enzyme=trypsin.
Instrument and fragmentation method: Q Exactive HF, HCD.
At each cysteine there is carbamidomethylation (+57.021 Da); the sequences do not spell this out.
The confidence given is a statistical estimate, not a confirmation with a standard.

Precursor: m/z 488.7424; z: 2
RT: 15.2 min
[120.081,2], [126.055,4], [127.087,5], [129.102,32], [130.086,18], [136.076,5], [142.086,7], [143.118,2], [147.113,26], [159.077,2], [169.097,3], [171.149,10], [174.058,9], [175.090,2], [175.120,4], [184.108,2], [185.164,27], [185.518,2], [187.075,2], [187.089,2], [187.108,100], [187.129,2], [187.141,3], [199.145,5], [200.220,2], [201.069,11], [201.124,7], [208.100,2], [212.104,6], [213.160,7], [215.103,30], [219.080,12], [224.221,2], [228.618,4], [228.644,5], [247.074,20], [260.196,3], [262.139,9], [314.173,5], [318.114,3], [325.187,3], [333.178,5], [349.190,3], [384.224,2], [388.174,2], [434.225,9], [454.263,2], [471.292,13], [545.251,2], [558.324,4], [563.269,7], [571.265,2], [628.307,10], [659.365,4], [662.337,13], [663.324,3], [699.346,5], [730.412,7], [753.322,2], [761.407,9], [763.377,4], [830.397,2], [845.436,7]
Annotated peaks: 147.113: y1 +K, 260.196: y2 +I, 471.292: y4 +PN, 558.324: y5 +S, 730.412: y7 +AT, 845.436: y8 +D, 247.074: b2 +MD, 318.114: b3 +A, 129.102: y1-H2O, 130.086: y1-NH3, 454.263: y4-NH3, 219.080: a2, 325.187: int(PNI)
Candidate: MDATSPNIK
Estimated probability: 0.99
Other candidates: none close
Modifications: none
Monoisotopic mass: 975.4695 Da
Mass error: +0.7 ppm
Matched intensity: 29%
Precursor neutral mass: 975.470 Da
Stretches of unproven order: P6-N7